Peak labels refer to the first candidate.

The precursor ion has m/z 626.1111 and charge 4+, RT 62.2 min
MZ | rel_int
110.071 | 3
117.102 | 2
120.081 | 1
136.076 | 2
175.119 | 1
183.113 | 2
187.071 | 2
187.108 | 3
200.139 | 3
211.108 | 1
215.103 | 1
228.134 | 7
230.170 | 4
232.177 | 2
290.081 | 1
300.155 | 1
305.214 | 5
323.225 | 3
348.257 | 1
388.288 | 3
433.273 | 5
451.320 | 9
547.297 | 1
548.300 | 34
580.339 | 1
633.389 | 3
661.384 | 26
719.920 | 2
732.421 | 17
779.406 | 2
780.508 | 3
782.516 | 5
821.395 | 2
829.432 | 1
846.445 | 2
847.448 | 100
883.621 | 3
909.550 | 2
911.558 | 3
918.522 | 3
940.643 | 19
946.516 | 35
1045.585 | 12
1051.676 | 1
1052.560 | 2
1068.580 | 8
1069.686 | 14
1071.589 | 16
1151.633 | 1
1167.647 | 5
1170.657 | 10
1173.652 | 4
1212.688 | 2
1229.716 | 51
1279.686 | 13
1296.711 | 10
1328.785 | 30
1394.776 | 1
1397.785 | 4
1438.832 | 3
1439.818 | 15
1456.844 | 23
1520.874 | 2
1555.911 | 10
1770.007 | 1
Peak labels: y1 +K[TMTpro] 451.320 | y2 +K[TMTpro] 883.621 | y3 +G 940.643 | y4 +E 1069.686 | y5 +C[Carbamidomethyl] 1229.716 | y6 +V 1328.785 | y7 +Q 1456.844 | y8 +V 1555.911 | y10 +DV 1770.007 | b1 +[TMTpro]-Q 433.273 | b2 +D 548.300 | b3 +L 661.384 | b4 +A 732.421 | b5 +D 847.448 | b6 +V 946.516 | b7 +V 1045.585 | b8 +Q 1173.652 | y4-H2O 1051.676 | y5-NH3 1212.688 | y7-H2O 1438.832 | y7-NH3 1439.818 | y7-H2O++ 719.920 | b5-H2O 829.432 | a3 633.389 | a6 918.522 | internal-AD 187.071 | internal-DV-CO 187.108 | internal-VQ-CO 200.139 | internal-DV 215.103 | internal-VQ 228.134 | internal-C[Carbamidomethyl]E 290.081 | internal-DLA 300.155 | internal-C[Carbamidomethyl]EGK[TMTpro] 779.406 | cleaved tag 305.214
Ranked matches:
1. [TMTpro]-QDLADVVQVC[Carbamidomethyl]EGK[TMTpro]K[TMTpro], probability 0.99
PTMs: a TMTpro tag on the N-terminus, carbamidomethylation on C10, a TMTpro tag on K13 and a TMTpro tag on K14
Protein match: Cytoplasmic dynein 1 heavy chain 1 (Dync1h1, P38650)
Location: 4427-4440
Precursor neutral mass: 2500.415 Da
Order taken from the database: none

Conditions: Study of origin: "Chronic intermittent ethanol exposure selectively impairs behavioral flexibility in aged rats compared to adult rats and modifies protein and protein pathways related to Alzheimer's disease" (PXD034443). The sample derives from Rattus norvegicus. The sample: material: hippocampus; time: aged (70 weeks old at start); tmt mix: ethanol gavage and water gavage rats; fraction: 3. The digest was prepared with trypsin. Run on Q Exactive HF.